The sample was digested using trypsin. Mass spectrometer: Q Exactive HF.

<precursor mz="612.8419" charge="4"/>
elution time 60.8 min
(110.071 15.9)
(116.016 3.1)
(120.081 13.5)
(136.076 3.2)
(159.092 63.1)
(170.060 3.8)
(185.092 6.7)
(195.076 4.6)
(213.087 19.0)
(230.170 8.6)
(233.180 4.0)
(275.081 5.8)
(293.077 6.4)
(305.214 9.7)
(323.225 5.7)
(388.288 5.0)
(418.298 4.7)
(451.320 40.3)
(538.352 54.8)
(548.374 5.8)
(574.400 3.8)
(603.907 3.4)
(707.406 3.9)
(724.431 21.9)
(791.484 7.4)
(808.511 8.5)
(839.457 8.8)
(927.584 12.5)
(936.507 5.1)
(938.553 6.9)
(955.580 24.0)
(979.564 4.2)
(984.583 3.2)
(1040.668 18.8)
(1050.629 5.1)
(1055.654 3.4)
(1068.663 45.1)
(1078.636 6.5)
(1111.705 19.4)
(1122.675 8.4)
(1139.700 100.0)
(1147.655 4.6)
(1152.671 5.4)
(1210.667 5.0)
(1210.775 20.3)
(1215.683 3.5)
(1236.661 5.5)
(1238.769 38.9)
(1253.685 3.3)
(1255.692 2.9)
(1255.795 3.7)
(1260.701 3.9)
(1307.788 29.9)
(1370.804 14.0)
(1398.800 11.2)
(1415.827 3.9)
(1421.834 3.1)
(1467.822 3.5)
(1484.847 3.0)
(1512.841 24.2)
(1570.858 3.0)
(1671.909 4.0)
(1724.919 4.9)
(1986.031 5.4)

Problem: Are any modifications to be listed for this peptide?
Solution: Yes. Reportable: a TMTpro tag on the N-terminus, carbamidomethylation on C9 and a TMTpro tag on K15.

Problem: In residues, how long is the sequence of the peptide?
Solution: 15 residues.

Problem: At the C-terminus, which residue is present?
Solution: K = lysine.

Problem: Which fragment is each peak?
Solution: y1 at 451.320, y2 at 538.352, y3 at 724.431, y4 at 839.457, y5 at 936.507, b1 at 418.298, b2 at 574.400, b4 at 808.511, b5 at 955.580, b6 at 1068.663, b7 at 1139.700, b8 at 1238.769, b9 at 1398.800, b10 at 1512.841, b12 at 1724.919, y3-NH3 at 707.406, b4-NH3 at 791.484, b5-NH3 at 938.553, b7-NH3 at 1122.675, a5 at 927.584, a6 at 1040.668, a7 at 1111.705, a8 at 1210.775, a9 at 1370.804, a10 at 1484.847, int PD-CO at 185.092, int PD at 213.087, int C(cam)N at 275.081, imm. H at 110.071, imm. F at 120.081, imm. W at 159.092, intact tag at 305.214

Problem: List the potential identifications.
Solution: (tmtpro)-LRPHFLAVC(cam)NPDWSK(tmtpro) (confidence 0.99)

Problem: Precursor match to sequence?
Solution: By calculation the m/z is 612.8421, which means an error of -0.3 ppm.